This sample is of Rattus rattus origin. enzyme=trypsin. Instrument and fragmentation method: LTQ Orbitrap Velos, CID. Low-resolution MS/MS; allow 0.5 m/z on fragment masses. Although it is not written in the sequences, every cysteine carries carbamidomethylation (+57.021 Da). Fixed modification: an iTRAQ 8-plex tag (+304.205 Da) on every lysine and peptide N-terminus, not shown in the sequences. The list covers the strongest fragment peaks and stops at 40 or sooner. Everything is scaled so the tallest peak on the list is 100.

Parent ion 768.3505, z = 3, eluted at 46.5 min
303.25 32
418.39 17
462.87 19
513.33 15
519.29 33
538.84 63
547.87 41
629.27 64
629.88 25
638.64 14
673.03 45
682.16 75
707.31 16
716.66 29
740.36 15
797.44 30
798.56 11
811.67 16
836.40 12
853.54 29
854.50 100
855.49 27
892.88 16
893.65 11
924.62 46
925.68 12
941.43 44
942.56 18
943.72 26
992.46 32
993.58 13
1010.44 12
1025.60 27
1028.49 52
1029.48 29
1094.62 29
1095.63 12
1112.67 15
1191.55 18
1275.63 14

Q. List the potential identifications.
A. CSSTLATSYSSGDYTDQR (very high)

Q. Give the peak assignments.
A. 303.25 [y2], 418.39 [y3], 513.33 [b7++], 519.29 [y4], 638.64 [b9++], 673.03 [b10-H2O++], 682.16 [b10++], 740.36 [b4], 797.44 [y6], 798.56 [y6 iso1], 811.67 [b13++], 836.40 [y7-H2O], 853.54 [b5], 854.50 [y7], 855.49 [y7 iso1], 892.88 [b14++], 924.62 [b6], 925.68 [b6 iso1], 941.43 [y8], 942.56 [y8 iso1], 943.72 [b15++], 1010.44 [y9-H2O], 1025.60 [b7], 1028.49 [y9], 1029.48 [y9 iso1], 1094.62 [b8-H2O], 1095.63 [b8-H2O iso1], 1112.67 [b8], 1191.55 [y10], 1275.63 [b9]

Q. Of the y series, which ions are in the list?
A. y2, y3, y4, y6, y7, y8, y9 and y10.

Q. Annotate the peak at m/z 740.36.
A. It is b4 at m/z 740.36: the first 4 residues (CSST), charge 1+.